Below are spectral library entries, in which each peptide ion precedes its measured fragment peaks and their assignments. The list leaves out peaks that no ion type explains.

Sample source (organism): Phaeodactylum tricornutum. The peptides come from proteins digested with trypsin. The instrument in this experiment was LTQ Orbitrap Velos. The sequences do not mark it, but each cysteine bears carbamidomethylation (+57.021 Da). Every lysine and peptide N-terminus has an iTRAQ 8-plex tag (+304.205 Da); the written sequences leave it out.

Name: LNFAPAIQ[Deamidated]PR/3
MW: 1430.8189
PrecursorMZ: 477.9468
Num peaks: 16
141.10 9 int(AP-28)
169.10 11 int(AP)
175.12 13 y1
255.15 7 y2-17
272.17 33 y2
341.70 15 y6^2
401.22 5 y3
418.29 19 b1
504.34 5 a2
514.30 12 y4
532.34 68 b2
585.33 20 y5
651.41 10 a3
679.40 30 b3
682.39 100 y6
750.44 14 b4
Estimated probability: 0.99

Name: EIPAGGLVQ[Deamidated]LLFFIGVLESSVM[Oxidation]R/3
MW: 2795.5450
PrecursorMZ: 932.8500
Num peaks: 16
508.25 13 y4
521.31 34 int(LLFF)
547.33 10 b2
595.29 22 y5
724.33 43 y6
772.45 100 b5
837.41 42 y7
918.47 12 y8-18
936.47 22 y8
993.50 97 y9
1106.58 32 y10
1170.67 22 b9
1253.67 28 y11
1283.75 17 b10
1396.82 18 b11
1400.75 17 y12
Estimated probability: 0.98

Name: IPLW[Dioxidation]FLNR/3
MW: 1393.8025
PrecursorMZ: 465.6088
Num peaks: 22
175.12 18 y1
183.15 74 int(PL-28)
211.14 22 int(PL)
272.14 11 y2-17
289.16 14 y2
305.21 25 cleaved tag
332.16 4 int(LW[Dioxidation])
366.14 5 int(W[Dioxidation]F)
390.30 9 a1
402.25 24 y3
418.29 100 b1
429.21 21 int(PLW[Dioxidation])
489.26 29 y7^2
532.29 4 y4-17
549.32 60 y4
576.28 6 int(PLW[Dioxidation]F)
628.43 4 b3
750.36 36 y5-17
767.38 90 y5
846.50 7 b4
880.47 72 y6
977.52 33 y7
Estimated probability: 0.90

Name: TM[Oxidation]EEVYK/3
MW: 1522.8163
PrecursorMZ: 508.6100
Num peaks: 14
102.06 35 imm E
136.08 67 imm Y
305.21 19 cleaved tag
307.69 17 y2^2
406.26 23 b1
451.32 93 y1
553.29 35 b2
614.38 100 y2
682.34 44 b3
713.45 26 y3
747.38 19 b4-64
783.39 8 a4
811.38 62 b4
910.45 21 b5
Estimated probability: 0.99

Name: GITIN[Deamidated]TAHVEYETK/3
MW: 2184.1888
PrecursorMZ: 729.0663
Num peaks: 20
110.07 100 imm H
136.07 6 imm Y
305.21 8 cleaved tag
451.32 12 y1
475.31 14 b2
552.36 14 y2
557.31 33 b8^2
576.37 9 b3
605.32 12 y7^2
671.37 18 b10^2
681.40 18 y3
689.45 7 b4
804.47 30 b5
844.46 22 y4
905.52 15 b6
955.50 7 y5-18
958.54 14 b7-18
973.51 32 y5
976.56 50 b7
1072.58 16 y6
Estimated probability: 0.99